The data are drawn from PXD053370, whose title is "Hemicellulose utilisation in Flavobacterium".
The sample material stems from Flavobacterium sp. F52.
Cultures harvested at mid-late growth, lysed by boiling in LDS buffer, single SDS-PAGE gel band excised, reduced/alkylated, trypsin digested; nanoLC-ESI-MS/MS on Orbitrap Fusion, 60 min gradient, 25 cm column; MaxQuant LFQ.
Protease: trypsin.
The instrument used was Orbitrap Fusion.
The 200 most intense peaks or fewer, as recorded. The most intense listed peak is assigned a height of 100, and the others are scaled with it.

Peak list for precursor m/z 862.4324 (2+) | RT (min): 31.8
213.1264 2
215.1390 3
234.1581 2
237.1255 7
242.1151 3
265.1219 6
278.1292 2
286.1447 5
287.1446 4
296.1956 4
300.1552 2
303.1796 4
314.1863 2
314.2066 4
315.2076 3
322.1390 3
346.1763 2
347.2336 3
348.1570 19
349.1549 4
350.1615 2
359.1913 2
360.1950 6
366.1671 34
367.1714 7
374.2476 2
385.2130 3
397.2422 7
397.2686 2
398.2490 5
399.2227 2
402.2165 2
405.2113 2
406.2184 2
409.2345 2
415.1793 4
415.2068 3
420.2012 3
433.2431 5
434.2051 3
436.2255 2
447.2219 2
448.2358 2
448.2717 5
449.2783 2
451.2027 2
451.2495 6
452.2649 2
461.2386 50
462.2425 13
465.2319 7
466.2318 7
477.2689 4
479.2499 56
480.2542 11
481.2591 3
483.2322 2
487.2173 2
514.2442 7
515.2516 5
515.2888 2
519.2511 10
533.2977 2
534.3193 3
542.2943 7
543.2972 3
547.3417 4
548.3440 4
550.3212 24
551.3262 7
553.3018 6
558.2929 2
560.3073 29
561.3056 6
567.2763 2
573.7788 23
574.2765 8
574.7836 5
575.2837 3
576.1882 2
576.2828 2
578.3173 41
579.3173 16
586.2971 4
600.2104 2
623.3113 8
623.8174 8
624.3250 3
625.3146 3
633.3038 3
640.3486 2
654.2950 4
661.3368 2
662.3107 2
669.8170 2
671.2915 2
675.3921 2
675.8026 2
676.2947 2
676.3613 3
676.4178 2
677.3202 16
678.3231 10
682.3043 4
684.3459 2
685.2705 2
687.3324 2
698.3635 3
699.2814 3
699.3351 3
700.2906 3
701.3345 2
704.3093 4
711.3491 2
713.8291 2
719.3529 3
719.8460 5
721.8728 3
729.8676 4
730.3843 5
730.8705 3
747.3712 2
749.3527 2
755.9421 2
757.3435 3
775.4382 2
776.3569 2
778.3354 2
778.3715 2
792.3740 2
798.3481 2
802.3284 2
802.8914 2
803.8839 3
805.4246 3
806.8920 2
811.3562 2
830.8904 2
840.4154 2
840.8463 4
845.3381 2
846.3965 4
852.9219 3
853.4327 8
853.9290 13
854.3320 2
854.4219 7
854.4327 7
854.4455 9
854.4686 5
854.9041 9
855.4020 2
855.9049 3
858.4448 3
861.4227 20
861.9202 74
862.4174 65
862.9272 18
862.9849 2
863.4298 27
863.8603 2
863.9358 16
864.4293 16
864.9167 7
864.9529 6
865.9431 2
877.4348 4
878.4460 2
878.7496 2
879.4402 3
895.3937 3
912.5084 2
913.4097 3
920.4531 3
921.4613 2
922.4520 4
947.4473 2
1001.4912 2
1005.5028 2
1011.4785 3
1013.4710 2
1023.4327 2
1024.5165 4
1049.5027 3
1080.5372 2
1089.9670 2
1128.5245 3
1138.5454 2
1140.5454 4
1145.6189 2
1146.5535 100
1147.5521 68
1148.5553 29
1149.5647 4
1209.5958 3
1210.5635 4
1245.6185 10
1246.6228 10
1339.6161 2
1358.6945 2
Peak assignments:
y_3 +ISK	347.2336
y_4 +T	448.2717
y_5 +V	547.3417
y_7 +EE	805.4246
y_8 +D	920.4531
y_9 +E	1049.5027
y_10 +P	1146.5535
y_10²⁺	573.7788
y_11 +V	1245.6185
y_11²⁺	623.3113
y_12 +I	1358.6945
y_13²⁺ +T	730.3843
b_2 +TY	265.1219
b_3 +T	366.1671
b_4 +I	479.2499
b_5 +V	578.3173
y_10-H2O	1128.5245
y_13-NH3²⁺	721.8728
y_14-H2O²⁺	802.8914
b_3-H2O	348.1570
b_4-H2O	461.2386
b_5-H2O	560.3073
a_2	237.1255
a_5	550.3212
precursor-H2O²⁺	853.4327
precursor-NH3²⁺	853.9290
internal TI	215.1390
internal TIV-H2O	296.1956
internal TIV	314.2066
internal YTIV	477.2689
internal PEDEE	600.2104
internal PEDEEV	699.2814
b_3+i	367.1714
y_4+i	449.2783
b_4-H2O+i	462.2425
b_4+i	480.2542
b_4+2i	481.2591
a_5+i	551.3262
b_5-H2O+i	561.3056
y_10²⁺+i	574.2765
y_10²⁺+2i	574.7836
y_10²⁺+3i	575.2837
b_5+i	579.3173
y_11²⁺+i	623.8174
y_11²⁺+2i	624.3250
precursor-NH3²⁺+i	854.4327
y_8+i	921.4613
y_10+i	1147.5521
y_10+2i	1148.5553
y_10+3i	1149.5647
y_11+i	1246.6228
Match: TYTIVPEDEEVTISK (99%)
Precursor error: -3.5 ppm
Bonds covered: 10 of 14
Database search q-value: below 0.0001
Stretches of unproven order: T1-Y2, I13-K15